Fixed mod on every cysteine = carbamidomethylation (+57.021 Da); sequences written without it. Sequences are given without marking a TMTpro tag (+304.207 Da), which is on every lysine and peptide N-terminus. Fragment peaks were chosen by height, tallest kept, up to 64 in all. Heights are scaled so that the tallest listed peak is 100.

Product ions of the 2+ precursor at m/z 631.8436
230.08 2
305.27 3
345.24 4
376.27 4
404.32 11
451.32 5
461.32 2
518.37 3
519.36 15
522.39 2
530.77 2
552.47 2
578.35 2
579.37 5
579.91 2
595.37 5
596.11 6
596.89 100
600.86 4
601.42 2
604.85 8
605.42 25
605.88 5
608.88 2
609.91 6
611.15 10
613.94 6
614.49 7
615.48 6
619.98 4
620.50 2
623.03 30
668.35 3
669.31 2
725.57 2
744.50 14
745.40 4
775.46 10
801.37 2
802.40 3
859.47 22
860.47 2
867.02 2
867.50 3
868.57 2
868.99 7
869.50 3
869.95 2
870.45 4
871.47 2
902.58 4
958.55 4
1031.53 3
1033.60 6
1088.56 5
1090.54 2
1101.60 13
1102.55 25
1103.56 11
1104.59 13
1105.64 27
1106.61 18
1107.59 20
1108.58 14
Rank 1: VGGPEGTWR
P(correct): 0.99
Matched intensity: 22% | Bonds covered: 7 of 8 | Source protein: Beta-lactamase-related domain-containing protein (KY5_5819, A0A291QH41) | Location: 73-81
Peak identities: a1 (376.27); b1 (404.32); b2 (461.32); b3 (518.37); y4 (519.36); b4 (615.48); parent-H2O^2 (623.03); b5 (744.50); y7 (802.40); y8 (859.47); y8 iso1 (860.47); b7 (902.58); b8 (1088.56)

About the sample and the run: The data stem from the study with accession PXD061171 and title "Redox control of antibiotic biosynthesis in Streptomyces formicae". Source species: Streptomyces formicae. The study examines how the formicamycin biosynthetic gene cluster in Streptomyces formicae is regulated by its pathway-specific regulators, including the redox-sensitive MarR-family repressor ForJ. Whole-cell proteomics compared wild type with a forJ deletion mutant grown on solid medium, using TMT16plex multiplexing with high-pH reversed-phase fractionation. Sample conditions: material: whole-cell biomass; medium: SFM agar; time: 5 days growth. Protease used: trypsin. Fragmentation: CID; instrument: Orbitrap Eclipse. Low-resolution MS/MS; allow 0.5 m/z on fragment masses.